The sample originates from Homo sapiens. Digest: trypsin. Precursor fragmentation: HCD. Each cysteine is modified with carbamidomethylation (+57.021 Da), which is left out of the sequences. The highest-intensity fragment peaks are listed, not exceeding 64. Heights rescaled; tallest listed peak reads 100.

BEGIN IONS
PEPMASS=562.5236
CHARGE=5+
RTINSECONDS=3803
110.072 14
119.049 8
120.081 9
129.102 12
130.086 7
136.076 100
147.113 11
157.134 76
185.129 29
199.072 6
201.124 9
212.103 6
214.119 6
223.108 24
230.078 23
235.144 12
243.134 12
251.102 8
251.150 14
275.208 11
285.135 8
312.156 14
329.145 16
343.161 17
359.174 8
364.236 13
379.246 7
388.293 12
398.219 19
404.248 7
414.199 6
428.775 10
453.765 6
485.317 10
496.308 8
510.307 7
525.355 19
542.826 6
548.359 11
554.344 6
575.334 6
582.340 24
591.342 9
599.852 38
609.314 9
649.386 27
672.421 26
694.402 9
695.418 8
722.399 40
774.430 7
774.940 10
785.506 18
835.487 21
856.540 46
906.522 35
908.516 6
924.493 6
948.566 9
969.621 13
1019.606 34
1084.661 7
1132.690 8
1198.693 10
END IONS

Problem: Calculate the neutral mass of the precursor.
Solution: By the relation M = (m/z − 1.00728) × 5, M is 2807.582 Da.

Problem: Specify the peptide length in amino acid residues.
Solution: 24 amino acid residues.

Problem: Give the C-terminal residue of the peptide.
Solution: Lysine, written K.

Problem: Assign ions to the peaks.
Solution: y1 +K at 147.11 | y2 +K at 275.21 | y3 +L at 388.29 | y4 +H at 525.36 | y5 +F at 672.42 | y6 +L at 785.51 | y7 +A at 856.54 | y7++ at 428.78 | y8 +I at 969.62 | y8++ at 485.32 | y9 +D at 1084.66 | y9++ at 542.83 | y10 +N at 1198.69 | y10++ at 599.85 | y11++ +V at 649.39 | y13++ +SY at 774.43 | b2 +AI at 185.13 | b5 +IIH at 548.36 | b8 +PNF at 906.52 | b8++ at 453.77 | b9 +I at 1019.61 | b9++ at 510.31 | b10 +L at 1132.69 | y1-H2O at 129.10 | y1-NH3 at 130.09 | y10-NH3++ at 591.34 | y12-NH3++ at 722.40 | a2 at 157.13 | int(PN) at 212.10 | int(VN) at 214.12 | int(SY-CO) at 223.11 | int(ND) at 230.08 | int(LE) at 243.13 | int(SY) at 251.10 | int(IH) at 251.15 | int(FH) at 285.14 | int(VND) at 329.15 | int(NDI) at 343.16 | int(PNF) at 359.17 | int(IIH) at 364.24 | int(HLK) at 379.25 | int(LFH) at 398.22 | int(NDIA) at 414.20 | immonium H at 110.07 | immonium F at 120.08 | immonium Y at 136.08

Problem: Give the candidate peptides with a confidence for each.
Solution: AIIIHPNFILESYVNDIALFHLKK
Probability correct: 99%